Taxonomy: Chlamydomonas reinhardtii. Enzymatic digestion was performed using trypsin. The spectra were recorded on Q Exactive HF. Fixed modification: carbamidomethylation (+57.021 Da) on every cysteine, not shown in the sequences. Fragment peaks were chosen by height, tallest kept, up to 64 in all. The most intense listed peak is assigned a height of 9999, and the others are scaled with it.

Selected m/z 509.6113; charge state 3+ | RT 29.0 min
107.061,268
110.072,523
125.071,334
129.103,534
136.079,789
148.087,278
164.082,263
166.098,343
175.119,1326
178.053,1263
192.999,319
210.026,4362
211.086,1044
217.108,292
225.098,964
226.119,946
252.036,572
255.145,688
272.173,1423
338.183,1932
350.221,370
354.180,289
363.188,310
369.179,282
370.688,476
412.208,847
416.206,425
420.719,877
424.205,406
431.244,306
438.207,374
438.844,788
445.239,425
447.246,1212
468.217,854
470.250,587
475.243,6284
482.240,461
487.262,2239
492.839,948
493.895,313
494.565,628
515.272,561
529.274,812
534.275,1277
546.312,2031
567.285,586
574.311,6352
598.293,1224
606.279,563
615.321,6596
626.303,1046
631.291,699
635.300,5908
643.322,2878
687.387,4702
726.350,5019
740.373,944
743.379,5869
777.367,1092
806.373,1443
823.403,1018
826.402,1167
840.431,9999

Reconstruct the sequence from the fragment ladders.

Taking the precursor at m/z 509.6113 with its charge of 3+, we get a neutral mass of 1525.812 Da.

From the C-terminus, the y series, with water plus one proton (19.018) as its origin:
y1 175.119: +156.101 = R
y2 272.173: +97.054 = P
y4 487.262: +215.089 = a gap consistent with N + T, or Q + S
y5 615.321: +128.059 = Q
y6 743.379: +128.058 = Q
y7 840.431: +97.052 = P
Whole peptide (MH+) minus the last y ion: 686.39 = an open gap

b series, N-terminal residue first, counted from a proton (1.007):
b2 225.098: +224.091 = a gap consistent with H + S
b3 338.183: +113.085 = L/I
b4 475.243: +137.060 = H
b5 574.311: +99.068 = V
b6 687.387: +113.076 = L/I

These steps get as far as {224.091}LHVLPQQ{215.089}PR, leaving the gaps open. Mass does not tell L from I, so L stands for either.

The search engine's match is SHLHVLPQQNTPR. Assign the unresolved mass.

The gap of 224.091 is SH, calculated 224.091.
The gap of 215.089 is NT, calculated 215.091.
Calculated mass 1525.811 Da; observed 1525.812 Da.

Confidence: 99%
Ions assigned:
110.072 imm H
175.119 y1
225.098 b2
226.119 int(PQ)
255.145 y2-NH3
272.173 y2
338.183 b3
350.221 int(LHV)
354.180 int(PQQ)
363.188 y6-H2O²⁺
412.208 y7-NH3²⁺
420.719 y7²⁺
447.246 a4
468.217 int(PQQN)
475.243 b4
487.262 y4
546.312 a5
574.311 b5
598.293 y5-NH3
615.321 y5
687.387 b6
726.350 y6-NH3
743.379 y6
823.403 y7-NH3
840.431 y7